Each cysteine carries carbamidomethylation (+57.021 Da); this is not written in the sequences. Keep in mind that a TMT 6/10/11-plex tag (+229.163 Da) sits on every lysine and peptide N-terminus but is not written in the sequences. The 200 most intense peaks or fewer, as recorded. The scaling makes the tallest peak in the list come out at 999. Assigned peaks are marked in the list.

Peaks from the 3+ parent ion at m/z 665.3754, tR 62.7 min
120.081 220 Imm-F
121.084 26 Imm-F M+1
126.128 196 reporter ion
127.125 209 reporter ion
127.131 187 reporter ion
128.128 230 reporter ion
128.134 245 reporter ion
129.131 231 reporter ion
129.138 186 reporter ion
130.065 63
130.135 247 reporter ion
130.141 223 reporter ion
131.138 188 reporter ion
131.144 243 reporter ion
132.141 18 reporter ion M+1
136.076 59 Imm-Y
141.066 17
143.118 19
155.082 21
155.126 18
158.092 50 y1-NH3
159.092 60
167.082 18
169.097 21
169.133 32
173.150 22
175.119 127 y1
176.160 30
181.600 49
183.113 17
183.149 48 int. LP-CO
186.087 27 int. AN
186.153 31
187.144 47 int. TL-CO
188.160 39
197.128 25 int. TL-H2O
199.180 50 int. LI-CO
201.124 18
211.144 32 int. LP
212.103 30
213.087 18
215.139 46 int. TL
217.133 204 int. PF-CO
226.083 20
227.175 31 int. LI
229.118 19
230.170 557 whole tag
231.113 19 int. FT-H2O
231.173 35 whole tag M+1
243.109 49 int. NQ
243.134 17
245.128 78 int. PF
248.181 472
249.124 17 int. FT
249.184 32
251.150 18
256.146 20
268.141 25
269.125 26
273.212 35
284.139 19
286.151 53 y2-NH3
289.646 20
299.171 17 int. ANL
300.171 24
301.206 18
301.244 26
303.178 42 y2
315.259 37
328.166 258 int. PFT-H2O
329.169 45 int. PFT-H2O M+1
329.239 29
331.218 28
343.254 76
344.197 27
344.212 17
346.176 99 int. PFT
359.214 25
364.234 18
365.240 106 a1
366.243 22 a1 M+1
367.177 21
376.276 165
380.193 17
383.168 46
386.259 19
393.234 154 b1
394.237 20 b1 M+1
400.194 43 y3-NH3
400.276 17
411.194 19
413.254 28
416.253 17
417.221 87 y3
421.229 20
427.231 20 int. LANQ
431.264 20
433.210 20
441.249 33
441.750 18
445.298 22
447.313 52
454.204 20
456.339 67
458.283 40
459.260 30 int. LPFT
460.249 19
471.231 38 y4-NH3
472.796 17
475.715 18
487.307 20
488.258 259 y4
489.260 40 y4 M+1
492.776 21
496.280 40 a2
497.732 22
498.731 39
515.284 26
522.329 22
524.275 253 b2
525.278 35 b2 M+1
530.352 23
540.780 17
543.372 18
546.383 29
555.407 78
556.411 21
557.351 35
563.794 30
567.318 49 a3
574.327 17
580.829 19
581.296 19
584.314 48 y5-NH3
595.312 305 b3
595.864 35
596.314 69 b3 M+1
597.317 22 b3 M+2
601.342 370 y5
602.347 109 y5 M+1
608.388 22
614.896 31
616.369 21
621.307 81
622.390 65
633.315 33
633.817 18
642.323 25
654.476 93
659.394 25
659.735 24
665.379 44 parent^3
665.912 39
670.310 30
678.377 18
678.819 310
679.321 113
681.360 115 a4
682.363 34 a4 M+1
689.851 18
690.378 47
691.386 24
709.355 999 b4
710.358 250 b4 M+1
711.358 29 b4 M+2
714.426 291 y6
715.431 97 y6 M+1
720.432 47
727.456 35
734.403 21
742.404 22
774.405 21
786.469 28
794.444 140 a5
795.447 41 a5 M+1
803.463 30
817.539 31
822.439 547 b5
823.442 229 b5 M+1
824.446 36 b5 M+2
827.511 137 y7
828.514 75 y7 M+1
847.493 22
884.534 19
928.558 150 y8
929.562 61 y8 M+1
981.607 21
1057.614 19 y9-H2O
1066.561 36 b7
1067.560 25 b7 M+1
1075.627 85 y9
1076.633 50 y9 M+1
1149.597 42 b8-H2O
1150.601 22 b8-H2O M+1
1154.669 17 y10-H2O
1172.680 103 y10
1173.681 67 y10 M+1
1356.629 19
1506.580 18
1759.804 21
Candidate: YMANLPFTLILANQR
Match confidence: almost certain, 99%
Modified residues: only the fixed ones
Molecular formula: C89[13C]4H149N22[15N]O23S
Mass error: +1.1 ppm
Matched intensity: 72%
Bonds covered: 14 of 14
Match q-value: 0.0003
Precursor neutral mass: 1993.104 Da

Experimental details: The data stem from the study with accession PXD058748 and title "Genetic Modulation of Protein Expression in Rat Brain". Taxon: Rattus norvegicus. Recorded for this sample: material: whole brain. Protease for the digest: trypsin. Spectra were recorded on Orbitrap Fusion using HCD fragmentation.